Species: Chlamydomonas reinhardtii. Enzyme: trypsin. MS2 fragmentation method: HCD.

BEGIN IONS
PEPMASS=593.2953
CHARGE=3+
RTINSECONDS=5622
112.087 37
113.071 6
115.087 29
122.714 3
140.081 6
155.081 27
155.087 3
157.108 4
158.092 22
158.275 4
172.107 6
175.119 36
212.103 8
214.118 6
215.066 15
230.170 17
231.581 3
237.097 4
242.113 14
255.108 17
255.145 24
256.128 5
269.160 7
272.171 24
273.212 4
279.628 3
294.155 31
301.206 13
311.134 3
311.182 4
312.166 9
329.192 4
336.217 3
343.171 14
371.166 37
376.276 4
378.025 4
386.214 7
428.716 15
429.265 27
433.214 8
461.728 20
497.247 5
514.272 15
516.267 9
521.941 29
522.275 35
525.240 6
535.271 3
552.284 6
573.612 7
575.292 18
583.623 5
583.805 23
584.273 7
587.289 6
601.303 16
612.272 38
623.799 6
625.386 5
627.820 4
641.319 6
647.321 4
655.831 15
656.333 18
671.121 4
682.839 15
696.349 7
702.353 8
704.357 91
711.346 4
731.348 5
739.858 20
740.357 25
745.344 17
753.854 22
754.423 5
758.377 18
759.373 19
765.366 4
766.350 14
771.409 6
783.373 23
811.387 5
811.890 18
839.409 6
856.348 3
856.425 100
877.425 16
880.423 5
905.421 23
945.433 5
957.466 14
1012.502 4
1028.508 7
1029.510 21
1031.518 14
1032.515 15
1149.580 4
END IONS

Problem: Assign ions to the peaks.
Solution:
175.119	y1 +R
272.171	y2 +P
329.192	y3 +G
386.214	y4 +G
514.272	y5 +Q
601.303	y6 +S
702.353	y7 +T
759.373	y8 +G
856.425	y9 +P
428.716	y9(2+)
583.805	y12(2+) +PGR
655.831	y14(2+) +GS
704.357	y15(2+) +P
521.941	y16(3+) +R
215.066	b2 +(ac)-GD
371.166	b3 +R
525.240	b5 +PG
612.272	b6 +S
766.350	b8 +PG
461.728	b9(2+) +R
753.854	b16(2+)
157.108	y1-H2O
158.092	y1-NH3
255.145	y2-NH3
311.182	y3-H2O
312.166	y3-NH3
497.247	y5-NH3
584.273	y6-NH3
1149.580	y12-NH3
575.292	y12-NH3(2+)
647.321	y14-NH3(2+)
905.421	b9-NH3
623.799	b13-H2O(2+)
745.344	b16-NH3(2+)
343.171	a3
587.289	precursor-H2O(3+)
155.081	internal-PG
212.103	internal-GGP
242.113	internal-PGS
256.128	internal-PGT
552.284	internal-PGSPGR
112.087	imm. R-NH3
522.275	y16(3+)+i
656.333	y14(2+)+i

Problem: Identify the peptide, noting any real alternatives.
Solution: (ac)-GDRPGSPGRPGTSQGGPR [near certain]